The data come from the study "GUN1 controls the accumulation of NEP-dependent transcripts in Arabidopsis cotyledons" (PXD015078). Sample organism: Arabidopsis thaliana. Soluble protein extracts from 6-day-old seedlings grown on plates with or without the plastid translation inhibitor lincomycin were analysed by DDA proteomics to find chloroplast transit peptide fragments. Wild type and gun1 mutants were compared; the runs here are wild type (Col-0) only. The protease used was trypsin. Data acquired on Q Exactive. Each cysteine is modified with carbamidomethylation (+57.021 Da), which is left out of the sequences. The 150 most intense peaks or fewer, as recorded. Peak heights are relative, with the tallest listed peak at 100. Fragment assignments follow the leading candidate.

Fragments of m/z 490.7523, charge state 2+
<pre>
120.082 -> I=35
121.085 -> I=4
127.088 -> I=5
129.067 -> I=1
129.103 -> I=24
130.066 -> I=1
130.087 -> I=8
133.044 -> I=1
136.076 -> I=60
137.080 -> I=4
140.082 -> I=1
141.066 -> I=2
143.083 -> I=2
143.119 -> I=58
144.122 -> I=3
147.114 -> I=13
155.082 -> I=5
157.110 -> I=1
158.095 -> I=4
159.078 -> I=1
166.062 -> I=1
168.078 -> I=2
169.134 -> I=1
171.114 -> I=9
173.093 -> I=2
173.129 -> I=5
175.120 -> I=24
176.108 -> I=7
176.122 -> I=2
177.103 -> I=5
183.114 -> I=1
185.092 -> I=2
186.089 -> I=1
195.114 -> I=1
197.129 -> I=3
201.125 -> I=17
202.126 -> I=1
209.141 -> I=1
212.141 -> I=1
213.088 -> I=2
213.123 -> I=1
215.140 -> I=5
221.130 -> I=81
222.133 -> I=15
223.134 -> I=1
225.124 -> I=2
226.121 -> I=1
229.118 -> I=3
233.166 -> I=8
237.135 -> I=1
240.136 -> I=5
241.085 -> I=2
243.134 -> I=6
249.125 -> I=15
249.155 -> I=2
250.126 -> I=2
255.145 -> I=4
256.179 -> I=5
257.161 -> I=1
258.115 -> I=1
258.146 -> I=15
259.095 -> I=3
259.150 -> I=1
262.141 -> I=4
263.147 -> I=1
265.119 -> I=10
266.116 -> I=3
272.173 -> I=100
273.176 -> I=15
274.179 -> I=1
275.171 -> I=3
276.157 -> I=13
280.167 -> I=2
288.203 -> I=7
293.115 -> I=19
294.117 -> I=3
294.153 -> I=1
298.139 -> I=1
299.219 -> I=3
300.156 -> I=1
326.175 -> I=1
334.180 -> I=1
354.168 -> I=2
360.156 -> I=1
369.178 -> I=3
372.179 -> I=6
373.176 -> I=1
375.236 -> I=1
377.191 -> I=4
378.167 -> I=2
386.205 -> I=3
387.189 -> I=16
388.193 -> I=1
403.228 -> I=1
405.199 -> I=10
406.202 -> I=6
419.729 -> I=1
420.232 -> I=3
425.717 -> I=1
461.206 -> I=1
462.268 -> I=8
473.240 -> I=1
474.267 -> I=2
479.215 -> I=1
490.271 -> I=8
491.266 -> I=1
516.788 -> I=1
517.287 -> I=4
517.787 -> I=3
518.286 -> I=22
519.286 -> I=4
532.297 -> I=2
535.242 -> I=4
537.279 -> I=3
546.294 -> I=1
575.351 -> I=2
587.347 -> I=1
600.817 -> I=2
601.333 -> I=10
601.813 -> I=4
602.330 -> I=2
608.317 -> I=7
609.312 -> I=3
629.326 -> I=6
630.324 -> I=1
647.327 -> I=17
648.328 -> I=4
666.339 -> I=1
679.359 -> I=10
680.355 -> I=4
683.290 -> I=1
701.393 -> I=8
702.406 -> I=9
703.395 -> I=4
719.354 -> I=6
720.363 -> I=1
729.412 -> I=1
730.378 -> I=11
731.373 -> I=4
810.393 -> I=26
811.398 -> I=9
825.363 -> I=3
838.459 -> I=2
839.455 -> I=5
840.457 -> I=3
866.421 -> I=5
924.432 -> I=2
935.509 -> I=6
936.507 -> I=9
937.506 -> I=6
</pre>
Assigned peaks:
147.114 → y1 +K
276.157 → y2 +E
405.199 → y3 +E
518.286 → y4 +I
647.327 → y5 +E
810.393 → y6 +Y
171.114 → b2 +GL
334.180 → b3 +Y
129.103 → y1-H2O
130.087 → y1-NH3
258.146 → y2-H2O
387.189 → y3-H2O
143.119 → a2
354.168 → EIE-H2O internal
372.179 → EIE internal
406.202 → LYE internal
519.286 → LYEI internal
535.242 → YEIE internal
136.076 → immonium Y
137.080 → immonium Y isotope
144.122 → a2 isotope
259.150 → y2-H2O isotope
388.193 → y3-H2O isotope
648.328 → y5 isotope
811.398 → y6 isotope
Leading candidate: GLYEIEEK
Conf.: 99%
Modifications: none
Calculated mass: 979.4862 Da
Precursor mass error: +3.9 ppm
Explained intensity: 33%
Backbone bonds with an ion: 6 of 7
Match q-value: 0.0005
Measured neutral mass: 979.490 Da